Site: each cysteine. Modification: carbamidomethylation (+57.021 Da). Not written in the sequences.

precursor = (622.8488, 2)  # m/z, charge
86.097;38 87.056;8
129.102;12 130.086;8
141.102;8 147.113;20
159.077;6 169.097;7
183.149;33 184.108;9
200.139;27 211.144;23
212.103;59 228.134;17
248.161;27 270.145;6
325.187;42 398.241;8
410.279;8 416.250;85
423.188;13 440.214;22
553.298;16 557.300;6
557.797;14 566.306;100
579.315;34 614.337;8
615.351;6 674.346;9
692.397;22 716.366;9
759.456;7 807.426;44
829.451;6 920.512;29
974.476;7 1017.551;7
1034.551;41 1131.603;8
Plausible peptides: {"LPNLDIYPATK": "very high, 99%"}
PTMs: none
Mass error: +1.5 ppm
Matched intensity: 93%
Protein match: Farnesol dehydrogenase-like (PSYICH_LOCUS7522, A0A9P0CMN1)
Residues: 156-166
Order not fixed by the main ion series: P8-A9
Annotated peaks:
- 147.113: y1
- 248.161: y2
- 416.250: y4
- 579.315: y5
- 692.397: y6
- 807.426: y7
- 920.512: y8
- 1034.551: y9
- 1131.603: y10
- 566.306: y10²⁺
- 211.144: b2
- 325.187: b3
- 553.298: b5
- 829.451: b7
- 129.102: y1-H2O
- 130.086: y1-NH3
- 398.241: y4-H2O
- 557.300: y10-H2O²⁺
- 557.797: y10-NH3²⁺
- 183.149: a2
- 614.337: p-NH3²⁺
- 141.102: int. PA-CO
- 169.097: int. PA
- 184.108: int. PN-CO
- 200.139: int. NL-CO
- 212.103: int. PN
- 228.134: int. NL
- 270.145: int. PAT
- 440.214: int. PNLD
- 716.366: int. PNLDIY
- 86.097: immonium L/I
- 87.056: immonium N

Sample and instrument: Source species: Psylliodes chrysocephalus. Conditions of this sample: material: whole body, adult females (pool of 4). The proteins were cleaved with trypsin. The measurements used Q Exactive as the mass spectrometer and HCD for fragmentation.